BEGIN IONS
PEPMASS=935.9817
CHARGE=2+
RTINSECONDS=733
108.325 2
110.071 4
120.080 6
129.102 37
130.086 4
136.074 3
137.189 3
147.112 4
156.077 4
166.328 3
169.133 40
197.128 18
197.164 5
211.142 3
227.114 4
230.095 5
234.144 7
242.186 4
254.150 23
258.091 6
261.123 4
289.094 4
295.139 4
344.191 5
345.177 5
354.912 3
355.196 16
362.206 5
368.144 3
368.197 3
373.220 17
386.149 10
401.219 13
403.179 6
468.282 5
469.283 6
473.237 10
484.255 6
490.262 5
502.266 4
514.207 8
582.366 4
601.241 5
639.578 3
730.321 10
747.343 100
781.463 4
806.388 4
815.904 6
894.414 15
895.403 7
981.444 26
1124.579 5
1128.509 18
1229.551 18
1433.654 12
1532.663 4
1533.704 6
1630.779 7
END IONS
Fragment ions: y1 +K = 147.11; y2 +S = 234.14; y3 +Q = 362.21; y4 +Q = 490.26; y6 +PC(cam) = 747.34; y7 +F = 894.41; y8 +S = 981.44; y9 +F = 1128.51; y10 +T = 1229.55; y12 +GF = 1433.65; b2 +KL = 242.19; y1-H2O = 129.10; y1-NH3 = 130.09; y3-H2O = 344.19; y3-NH3 = 345.18; y4-NH3 = 473.24; y6-NH3 = 730.32; y14-H2O++ = 806.39; PV-CO internal = 169.13; PV internal = 197.13; LP internal = 211.14; PC(cam)-CO internal = 230.10; PVG internal = 254.15; PC(cam) internal = 258.09; C(cam)Q internal = 289.09; PC(cam)Q internal = 386.15; PVGF internal = 401.22; PVGFT internal = 502.27; PC(cam)QQ internal = 514.21; PC(cam)QQS internal = 601.24; imm. F = 120.08
Best hit: KLPVGFTFSFPC(cam)QQSK
Confidence: 0.99
Modified residues: carbamidomethylation on C12 | Formula: C87H131N21O23S | Precursor mass error: +2.2 ppm | Bond coverage: 11 of 15 | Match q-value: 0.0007 | Stretches of unproven order: K1-L2, P3-V4, G5-F6, P11-C12

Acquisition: The proteins were cleaved with trypsin. The spectra were recorded on Orbitrap Fusion Lumos.